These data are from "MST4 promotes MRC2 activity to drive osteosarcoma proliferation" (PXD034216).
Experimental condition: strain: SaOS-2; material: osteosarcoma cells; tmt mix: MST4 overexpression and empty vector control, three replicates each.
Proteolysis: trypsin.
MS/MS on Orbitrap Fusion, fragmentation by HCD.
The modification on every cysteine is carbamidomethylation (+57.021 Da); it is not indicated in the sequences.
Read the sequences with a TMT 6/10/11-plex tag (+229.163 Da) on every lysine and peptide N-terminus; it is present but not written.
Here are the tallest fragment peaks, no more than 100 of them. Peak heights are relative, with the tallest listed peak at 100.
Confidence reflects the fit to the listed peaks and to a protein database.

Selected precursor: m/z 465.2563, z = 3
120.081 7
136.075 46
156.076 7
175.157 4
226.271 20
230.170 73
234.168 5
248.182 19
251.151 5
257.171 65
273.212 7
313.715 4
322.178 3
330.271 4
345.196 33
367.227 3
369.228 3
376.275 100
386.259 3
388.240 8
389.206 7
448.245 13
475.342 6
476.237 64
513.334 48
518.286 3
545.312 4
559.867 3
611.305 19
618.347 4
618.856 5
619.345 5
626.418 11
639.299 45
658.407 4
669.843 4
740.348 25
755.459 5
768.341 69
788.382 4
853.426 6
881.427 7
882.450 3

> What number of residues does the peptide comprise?
Length: 7 residues.

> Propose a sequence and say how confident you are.
#1 N[+0.9840]MYELHK 0.99

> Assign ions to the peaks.
376.275	y1
230.170	tag ion
768.341	b4
257.171	y2(2+)
476.237	b2
513.334	y2
136.075	immonium Y
639.299	b3
345.196	b1
740.348	a4
611.305	a3
448.245	a2
626.418	y3
881.427	b5
853.426	a5
251.151	LH internal
755.459	y4
313.715	y3(2+)
369.228	y4-H2O(2+)